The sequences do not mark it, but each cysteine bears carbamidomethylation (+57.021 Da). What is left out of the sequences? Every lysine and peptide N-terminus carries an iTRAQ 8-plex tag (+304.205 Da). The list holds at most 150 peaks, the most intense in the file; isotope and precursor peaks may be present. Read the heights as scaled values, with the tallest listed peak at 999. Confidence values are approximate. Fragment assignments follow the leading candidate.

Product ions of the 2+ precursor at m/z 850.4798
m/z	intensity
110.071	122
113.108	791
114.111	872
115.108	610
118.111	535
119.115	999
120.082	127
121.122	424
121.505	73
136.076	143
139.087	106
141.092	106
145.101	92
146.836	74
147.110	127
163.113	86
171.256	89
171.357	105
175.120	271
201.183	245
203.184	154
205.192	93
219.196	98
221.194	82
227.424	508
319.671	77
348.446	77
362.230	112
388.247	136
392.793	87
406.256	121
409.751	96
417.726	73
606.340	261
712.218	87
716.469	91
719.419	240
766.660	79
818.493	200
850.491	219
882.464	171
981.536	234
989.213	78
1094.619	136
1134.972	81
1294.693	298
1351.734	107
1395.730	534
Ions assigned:
mz,ion
175.120,y1+
882.464,y8+
981.536,y9+
1094.619,y10+
1294.693,y12+
406.256,b1+
606.340,b3+
719.419,b4+
818.493,b5+
136.076,imm(Y)
113.108,tag reporter
114.111,tag reporter
115.108,tag reporter
118.111,tag reporter
119.115,tag reporter
121.122,tag reporter
What it could be:
#1 TAEIVYAATTSLR (very likely, 90%)
Formula: C68[13C]7H126N19[15N]O24 | Backbone bonds with an ion: 5 of 12 | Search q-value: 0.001 | Precursor neutral mass: 1698.945 Da

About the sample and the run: Source organism: Capra hircus. Sample conditions: strain: Anhui white goat; material: ovary; itraq mix: prepubertal and pubertal ovaries. Peptides were generated by digestion with trypsin. These spectra were measured on Q Exactive HF.